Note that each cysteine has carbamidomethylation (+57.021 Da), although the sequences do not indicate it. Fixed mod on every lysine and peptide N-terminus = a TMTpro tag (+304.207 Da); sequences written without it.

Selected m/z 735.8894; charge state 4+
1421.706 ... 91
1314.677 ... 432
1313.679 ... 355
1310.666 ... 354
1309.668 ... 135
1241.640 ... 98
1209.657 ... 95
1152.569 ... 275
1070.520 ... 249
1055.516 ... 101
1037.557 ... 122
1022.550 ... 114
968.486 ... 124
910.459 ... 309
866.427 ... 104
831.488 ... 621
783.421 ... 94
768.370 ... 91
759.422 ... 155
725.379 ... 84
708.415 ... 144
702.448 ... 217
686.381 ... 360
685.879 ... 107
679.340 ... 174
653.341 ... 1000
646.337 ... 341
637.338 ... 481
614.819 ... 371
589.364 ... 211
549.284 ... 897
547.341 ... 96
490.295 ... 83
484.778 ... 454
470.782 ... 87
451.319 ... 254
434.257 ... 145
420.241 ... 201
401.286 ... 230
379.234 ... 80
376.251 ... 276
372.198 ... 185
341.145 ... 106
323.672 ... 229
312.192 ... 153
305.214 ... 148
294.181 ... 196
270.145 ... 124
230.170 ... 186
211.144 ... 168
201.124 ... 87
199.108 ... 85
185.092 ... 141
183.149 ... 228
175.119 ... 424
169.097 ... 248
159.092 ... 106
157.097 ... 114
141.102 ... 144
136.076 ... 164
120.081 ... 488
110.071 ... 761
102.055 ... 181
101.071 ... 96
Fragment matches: y(5) at 653.341, b(2) at 549.284, imm F at 120.081, y(1) at 175.119, b(3) at 646.337, y(10) at 1152.569, b(1) at 420.241, int. PLT-18 at 294.181, imm E at 102.055, int. PLT at 312.192, intact tag at 305.214, y(8) at 968.486, int. TPA at 270.145, b(7)-18 at 1022.550, y(9) at 1055.516, y(13) at 1421.706, y(6) at 768.370, b(4)-18 at 725.379, int. PAPL at 379.234
Rank 1: DEPPPLSPAPLTPATPSSLDPFFSR - probable
Formula: C129[13C]7H207N29[15N]2O41; Explained intensity: 34%; Backbone bonds with an ion: 10 of 24; Protein match: E3 ubiquitin-protein ligase HUWE1 (Huwe1, Q7TMY8); Location: 3916-3940; Measured neutral mass: 2939.528 Da

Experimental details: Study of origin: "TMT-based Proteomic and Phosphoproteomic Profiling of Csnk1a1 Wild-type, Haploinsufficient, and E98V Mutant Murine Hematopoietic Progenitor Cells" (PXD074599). The biological material was derived from Mus musculus. The study profiles the proteome and phosphoproteome of murine hematopoietic progenitor cells carrying different Csnk1a1 genotypes: wild type, heterozygous floxed, Cre-excised haploinsufficient (modelling del(5q) MDS) and the E98V point mutant. All genotypes were multiplexed with TMTpro 16-plex labelling, and the pooled peptides were high-pH fractionated, with phosphopeptides enriched for the phosphoproteome. Sample conditions: material: hematopoietic progenitor cells; extract: total proteome; mixed genotypes: Csnk1a1 wild type, heterozygous floxed, haploinsufficient, E98V mutant; fraction: 28. For digestion, trypsin was used. Instrument: Orbitrap Exploris 480, HCD.